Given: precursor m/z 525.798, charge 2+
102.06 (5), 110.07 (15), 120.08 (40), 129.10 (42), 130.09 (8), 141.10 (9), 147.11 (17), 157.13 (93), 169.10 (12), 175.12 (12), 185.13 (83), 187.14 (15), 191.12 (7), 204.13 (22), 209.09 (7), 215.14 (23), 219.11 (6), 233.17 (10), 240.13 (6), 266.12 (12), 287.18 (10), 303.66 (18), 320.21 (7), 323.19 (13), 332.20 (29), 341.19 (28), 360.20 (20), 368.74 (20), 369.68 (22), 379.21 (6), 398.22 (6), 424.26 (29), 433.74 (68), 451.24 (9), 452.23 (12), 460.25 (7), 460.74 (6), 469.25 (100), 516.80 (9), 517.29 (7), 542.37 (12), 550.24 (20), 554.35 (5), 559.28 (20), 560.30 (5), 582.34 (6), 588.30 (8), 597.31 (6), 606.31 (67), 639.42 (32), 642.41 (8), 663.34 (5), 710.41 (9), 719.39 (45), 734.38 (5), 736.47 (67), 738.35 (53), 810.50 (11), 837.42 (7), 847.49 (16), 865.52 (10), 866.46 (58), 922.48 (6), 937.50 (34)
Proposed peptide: IAFLHQHGK (very strong)
Mods: none
Monoisotopic mass: 1049.5770 Da
Share of listed intensity explained: 62%
Bonds covered: 8 of 8
Measured neutral mass: 1049.581 Da
Stretches of unproven order: none
Ions assigned: imm. H 110.07 | imm. F 120.08 | y(1)-H2O 129.10 | y(1)-NH3 130.09 | y(1) 147.11 | a(2) 157.13 | b(2) 185.13 | AF-CO internal 191.12 | y(2) 204.13 | AF internal 219.11 | HQ internal 266.12 | y(5)++ 303.66 | b(3) 332.20 | y(3) 341.19 | y(6)++ 360.20 | LHQ internal 379.21 | FLH internal 398.22 | y(7)++ 433.74 | y(4)-H2O 451.24 | y(4)-NH3 452.23 | y(8)-NH3++ 460.74 | y(4) 469.25 | precursor-NH3++ 517.29 | b(5) 582.34 | y(5) 606.31 | y(6) 719.39 | y(7) 866.46 | y(8) 937.50
Probably co-isolated: AIEPPPGIKK (2+, m/z 525.32): y(5) 542.37 | y(6) 639.42 | y(7) 736.47 | y(8) 865.52

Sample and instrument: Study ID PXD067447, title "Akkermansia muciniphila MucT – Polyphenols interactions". This one is from Akkermansia muciniphila ATCC BAA-835. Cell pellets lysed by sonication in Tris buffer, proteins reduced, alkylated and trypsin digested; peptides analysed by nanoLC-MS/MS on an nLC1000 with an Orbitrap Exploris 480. Sample conditions: strain: MucT (ATCC BAA-835); material: cells; medium: basal medium; treatment: vehicle control; time: 21 h. The proteins had been digested by trypsin. Which instrument and fragmentation? Orbitrap Exploris 480 and HCD.